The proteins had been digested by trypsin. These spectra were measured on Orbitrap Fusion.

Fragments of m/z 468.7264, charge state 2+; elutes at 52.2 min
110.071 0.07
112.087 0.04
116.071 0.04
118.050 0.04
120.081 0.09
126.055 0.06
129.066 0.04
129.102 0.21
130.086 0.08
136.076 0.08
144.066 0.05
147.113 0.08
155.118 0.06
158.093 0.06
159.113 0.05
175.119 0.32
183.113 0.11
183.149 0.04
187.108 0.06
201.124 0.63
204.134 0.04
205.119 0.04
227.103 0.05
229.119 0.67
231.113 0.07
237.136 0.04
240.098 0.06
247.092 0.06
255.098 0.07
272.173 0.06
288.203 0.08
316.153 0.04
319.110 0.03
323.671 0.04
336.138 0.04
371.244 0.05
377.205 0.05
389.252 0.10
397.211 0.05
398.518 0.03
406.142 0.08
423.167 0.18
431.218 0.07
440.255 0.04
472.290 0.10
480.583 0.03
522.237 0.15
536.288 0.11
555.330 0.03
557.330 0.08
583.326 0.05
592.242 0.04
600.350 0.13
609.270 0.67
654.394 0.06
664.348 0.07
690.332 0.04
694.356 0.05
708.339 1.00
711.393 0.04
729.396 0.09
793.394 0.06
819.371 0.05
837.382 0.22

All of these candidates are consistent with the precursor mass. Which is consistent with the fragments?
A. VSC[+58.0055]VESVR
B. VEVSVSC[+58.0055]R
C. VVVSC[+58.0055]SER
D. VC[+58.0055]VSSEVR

The peptide is VEVSVSC[+58.0055]R (B). b and y ions with a match: 3 for A, 8 for B, 2 for C and 2 for D.

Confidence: confident, 99%
Peak labels:
175.119  y(1)
336.138  y(2)
423.167  y(3)
522.237  y(4)
609.270  y(5)
708.339  y(6)
837.382  y(7)
229.119  b(2)
158.093  y(1)-NH3
319.110  y(2)-NH3
406.142  y(3)-NH3
592.242  y(5)-NH3
690.332  y(6)-H2O
819.371  y(7)-H2O
397.211  b(4)-H2O
201.124  a(2)
159.113  int. VS-CO
187.108  int. VS
316.153  int. EVS
112.087  immonium R-NH3